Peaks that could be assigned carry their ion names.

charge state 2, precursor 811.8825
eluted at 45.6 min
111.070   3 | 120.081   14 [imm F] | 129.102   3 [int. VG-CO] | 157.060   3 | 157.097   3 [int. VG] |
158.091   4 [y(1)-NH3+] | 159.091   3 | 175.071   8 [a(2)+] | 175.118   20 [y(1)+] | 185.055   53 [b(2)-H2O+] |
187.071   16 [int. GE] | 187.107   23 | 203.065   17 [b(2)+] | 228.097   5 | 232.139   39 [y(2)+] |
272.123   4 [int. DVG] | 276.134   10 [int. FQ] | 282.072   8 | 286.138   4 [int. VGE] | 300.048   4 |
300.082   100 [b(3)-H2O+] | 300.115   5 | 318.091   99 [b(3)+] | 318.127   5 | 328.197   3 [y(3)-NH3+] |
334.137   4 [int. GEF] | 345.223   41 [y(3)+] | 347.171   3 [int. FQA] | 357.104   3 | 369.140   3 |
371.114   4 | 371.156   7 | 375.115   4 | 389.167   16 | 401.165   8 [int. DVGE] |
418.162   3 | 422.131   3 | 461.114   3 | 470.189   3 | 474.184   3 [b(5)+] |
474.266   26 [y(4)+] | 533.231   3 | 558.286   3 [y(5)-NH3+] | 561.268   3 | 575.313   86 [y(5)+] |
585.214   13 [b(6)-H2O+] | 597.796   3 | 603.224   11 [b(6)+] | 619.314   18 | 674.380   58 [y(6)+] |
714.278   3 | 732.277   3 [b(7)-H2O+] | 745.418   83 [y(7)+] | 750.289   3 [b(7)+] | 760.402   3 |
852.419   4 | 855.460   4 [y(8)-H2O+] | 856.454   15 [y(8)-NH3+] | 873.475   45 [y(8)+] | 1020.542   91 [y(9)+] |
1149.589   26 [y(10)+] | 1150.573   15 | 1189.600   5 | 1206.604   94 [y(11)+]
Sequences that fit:
- DSDVGEFQAVTELGR, 99%
PTMs: none
Molecular formula: C68H107N19O27
Calculated mass: 1621.7584 Da
Precursor mass error: -4.9 ppm
Intensity explained: 86%
Bonds covered: 13 of 14
Taxon: Homo sapiens
Precursor neutral mass: 1621.750 Da
Order not fixed by the main ion series: D1-S2

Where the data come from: Source organism: Homo sapiens. Ions fragmented via HCD.